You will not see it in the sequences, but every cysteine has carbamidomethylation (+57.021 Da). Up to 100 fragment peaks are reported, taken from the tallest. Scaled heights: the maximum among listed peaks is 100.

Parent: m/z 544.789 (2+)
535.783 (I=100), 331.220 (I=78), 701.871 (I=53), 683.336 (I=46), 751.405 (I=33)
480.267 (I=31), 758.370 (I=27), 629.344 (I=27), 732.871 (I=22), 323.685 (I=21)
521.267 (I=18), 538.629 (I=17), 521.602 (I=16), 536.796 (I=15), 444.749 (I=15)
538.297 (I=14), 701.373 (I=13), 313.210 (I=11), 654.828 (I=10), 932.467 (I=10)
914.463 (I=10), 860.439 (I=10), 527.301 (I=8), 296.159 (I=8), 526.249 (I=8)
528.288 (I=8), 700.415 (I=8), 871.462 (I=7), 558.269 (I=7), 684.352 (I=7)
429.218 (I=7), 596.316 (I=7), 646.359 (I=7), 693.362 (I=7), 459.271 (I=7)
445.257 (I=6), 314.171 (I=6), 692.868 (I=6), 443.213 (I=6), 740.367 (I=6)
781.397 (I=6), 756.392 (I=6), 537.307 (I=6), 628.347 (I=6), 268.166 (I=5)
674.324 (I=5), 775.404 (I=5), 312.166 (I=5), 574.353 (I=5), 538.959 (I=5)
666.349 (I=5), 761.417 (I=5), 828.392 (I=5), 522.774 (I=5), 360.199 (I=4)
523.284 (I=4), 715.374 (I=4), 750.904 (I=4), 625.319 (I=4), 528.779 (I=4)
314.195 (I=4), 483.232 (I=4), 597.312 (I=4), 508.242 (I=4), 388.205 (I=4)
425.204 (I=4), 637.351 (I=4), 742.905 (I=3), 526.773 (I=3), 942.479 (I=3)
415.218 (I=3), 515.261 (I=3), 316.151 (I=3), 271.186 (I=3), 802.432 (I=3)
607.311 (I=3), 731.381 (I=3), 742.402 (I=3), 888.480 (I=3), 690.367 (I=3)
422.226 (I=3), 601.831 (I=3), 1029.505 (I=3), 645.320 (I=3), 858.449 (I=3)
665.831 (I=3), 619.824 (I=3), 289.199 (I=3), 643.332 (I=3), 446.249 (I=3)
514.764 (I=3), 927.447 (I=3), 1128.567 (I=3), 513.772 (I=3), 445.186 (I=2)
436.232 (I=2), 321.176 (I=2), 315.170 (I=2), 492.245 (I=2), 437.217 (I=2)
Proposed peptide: EALETVDRR
ID confidence: almost certain, 99%
Next best: -
Elemental formula: C44H77N15O17
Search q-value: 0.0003
Neutral mass: 1087.563 Da
Specificity: one end was not made by the enzyme
Order not shown by the fragments: T5-V6
Ion assignments:
b3-H2O 296.16
y2-H2O 313.21
b3 314.17
y2-NH3 314.20
y5-NH3^2 315.17
internal TVD 316.15
y5^2 323.69
y2 331.22
y6^2 388.21
a4 415.22
b4-H2O 425.20
y3-NH3 429.22
y7-NH3^2 436.23
b4 443.21
y7^2 444.75
y3 446.25
y8^2 480.27
b5-H2O 526.25
y4-H2O 527.30
y4-NH3 528.29
precursor-H2O^2 535.78
b6-H2O 625.32
y5-H2O 628.35
y5-NH3 629.34
b6 643.33
y5 646.36
b7 758.37
y6 775.40
y7-NH3 871.46
y7 888.48
b8 914.46

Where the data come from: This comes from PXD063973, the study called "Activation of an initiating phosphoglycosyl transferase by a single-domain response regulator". Origin (species): Myxococcus xanthus DK 1622. Sample details: strain: DK1622 background; material: cells. Protease for the digest: trypsin. MS/MS on Orbitrap Exploris 480, fragmentation by HCD.